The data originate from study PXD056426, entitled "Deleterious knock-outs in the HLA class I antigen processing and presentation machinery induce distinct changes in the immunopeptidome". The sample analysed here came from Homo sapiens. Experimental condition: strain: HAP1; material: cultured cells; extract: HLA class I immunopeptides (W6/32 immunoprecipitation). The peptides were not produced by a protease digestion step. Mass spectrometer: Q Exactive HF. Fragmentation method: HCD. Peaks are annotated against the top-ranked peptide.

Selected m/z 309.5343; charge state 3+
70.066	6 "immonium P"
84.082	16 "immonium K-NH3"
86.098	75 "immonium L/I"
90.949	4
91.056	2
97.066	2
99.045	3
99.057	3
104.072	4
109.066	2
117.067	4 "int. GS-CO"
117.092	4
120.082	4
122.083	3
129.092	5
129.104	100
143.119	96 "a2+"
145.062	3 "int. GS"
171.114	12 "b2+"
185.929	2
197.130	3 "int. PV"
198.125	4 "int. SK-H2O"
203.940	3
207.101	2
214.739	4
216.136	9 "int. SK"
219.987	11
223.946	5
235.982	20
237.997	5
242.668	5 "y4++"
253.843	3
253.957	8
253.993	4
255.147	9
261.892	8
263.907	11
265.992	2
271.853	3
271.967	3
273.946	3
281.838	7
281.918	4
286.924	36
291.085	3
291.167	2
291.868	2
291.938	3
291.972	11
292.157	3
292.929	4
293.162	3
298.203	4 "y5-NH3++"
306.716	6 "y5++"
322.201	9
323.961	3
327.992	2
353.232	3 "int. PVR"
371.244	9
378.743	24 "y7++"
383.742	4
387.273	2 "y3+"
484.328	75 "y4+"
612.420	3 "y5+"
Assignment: GLGSKPVRL
Probability: 0.98
Mass error: +11.0 ppm
Share of listed intensity explained: 50%
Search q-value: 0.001
Protein: tRNA selenocysteine 1-associated protein 1 (TRNAU1AP, Q9NX07)
Neutral mass: 925.581 Da
Stretches of unproven order: G1-L2, G3-S4, V7-L9